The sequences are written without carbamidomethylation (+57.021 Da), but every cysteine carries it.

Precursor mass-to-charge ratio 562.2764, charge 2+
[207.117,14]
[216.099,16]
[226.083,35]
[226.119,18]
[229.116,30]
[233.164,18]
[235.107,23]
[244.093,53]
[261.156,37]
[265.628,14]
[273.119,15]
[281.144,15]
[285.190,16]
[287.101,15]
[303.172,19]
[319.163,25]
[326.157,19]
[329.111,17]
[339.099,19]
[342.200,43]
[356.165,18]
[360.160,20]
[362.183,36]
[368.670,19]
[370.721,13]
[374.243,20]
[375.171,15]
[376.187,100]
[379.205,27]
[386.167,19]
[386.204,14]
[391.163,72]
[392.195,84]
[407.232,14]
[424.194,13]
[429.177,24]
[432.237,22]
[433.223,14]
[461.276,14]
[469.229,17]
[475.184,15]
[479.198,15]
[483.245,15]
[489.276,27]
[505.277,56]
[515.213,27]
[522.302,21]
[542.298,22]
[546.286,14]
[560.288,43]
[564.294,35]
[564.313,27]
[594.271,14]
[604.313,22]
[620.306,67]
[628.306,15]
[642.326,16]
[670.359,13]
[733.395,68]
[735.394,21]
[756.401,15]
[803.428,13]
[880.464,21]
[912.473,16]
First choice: NEFIDIMNK (prob. 99%)
PTMs: none
Elemental formula: C49H78N12O16S
Theoretical neutral mass: 1122.5379 Da
Precursor error: +0.3 ppm
Explained intensity: 42%
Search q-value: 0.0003
Measured neutral mass: 1122.538 Da
Order not fixed by the main ion series: N1-E2, N8-K9
Assigned peaks:
216.099 a2
226.083 b2-H2O
244.093 b2
261.156 y2
342.200 internal IDI
360.160 internal DIM
375.171 y3-NH3
376.187 internal FID
391.163 b3
392.195 y3
505.277 y4
620.306 y5
733.395 y6
880.464 y7

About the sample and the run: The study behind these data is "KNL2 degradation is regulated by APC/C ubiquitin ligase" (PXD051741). Organism: Arabidopsis thaliana. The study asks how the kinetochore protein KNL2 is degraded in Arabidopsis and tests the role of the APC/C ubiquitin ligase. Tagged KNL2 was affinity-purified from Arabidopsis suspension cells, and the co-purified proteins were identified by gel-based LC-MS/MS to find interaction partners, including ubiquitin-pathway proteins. Protease: trypsin. The mass spectrometer used for acquisition was maXis.